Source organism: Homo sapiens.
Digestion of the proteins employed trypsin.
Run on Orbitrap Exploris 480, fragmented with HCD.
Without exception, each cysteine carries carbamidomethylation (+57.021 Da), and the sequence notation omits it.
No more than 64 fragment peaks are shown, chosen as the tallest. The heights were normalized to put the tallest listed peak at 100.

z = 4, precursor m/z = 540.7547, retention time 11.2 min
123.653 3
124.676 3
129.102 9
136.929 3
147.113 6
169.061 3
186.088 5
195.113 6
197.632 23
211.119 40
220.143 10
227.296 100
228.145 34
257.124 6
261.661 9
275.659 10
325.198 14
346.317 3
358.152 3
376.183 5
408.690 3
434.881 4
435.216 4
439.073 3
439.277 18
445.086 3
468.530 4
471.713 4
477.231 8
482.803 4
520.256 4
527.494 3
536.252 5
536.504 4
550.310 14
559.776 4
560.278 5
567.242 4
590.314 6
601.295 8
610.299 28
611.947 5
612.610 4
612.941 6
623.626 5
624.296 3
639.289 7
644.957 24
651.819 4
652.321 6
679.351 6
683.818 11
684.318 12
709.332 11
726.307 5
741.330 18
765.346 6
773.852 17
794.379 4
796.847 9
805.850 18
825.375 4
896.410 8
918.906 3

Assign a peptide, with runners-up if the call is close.
ARPPQEDM(+15.99)TDREQLTNDK
Confidence: near certain, 99%
Other candidates: none close

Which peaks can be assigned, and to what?
y1 147.113, y3 376.183, y4 477.231, y5 590.314, y9^2 559.776, y10^2 610.299, y11^2 683.818, y12^2 741.330, y13^2 805.850, y15^3 612.610, y16^3 644.957, b2 228.145, b3 325.198, b5 550.310, b5^2 275.659, b6 679.351, b7 794.379, y1-H2O 129.102, y10-H2O^2 601.295, y11-CH4SO^2 651.819, y12-CH4SO^2 709.332, y13-CH4SO^2 773.852, y13-H2O^2 796.847, b2-NH3 211.119, precursor-H2O^4 536.252, precursor-NH3^4 536.504, int PP 195.113, int PPQED 567.242, y9^2 isotope 560.278, y15^3 isotope 612.941, y11^2 isotope 684.318

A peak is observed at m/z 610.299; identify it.
m/z 610.299 is identified as y10^2, representing the last 10 residues (TDREQLTNDK), charge 2+.

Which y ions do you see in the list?
y1, y3, y4, y5, y9, y10, y11, y12, y13, y15 and y16.

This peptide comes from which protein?
Integrin alpha-8 (ITGA8, P53708), residues 1042 to 1059.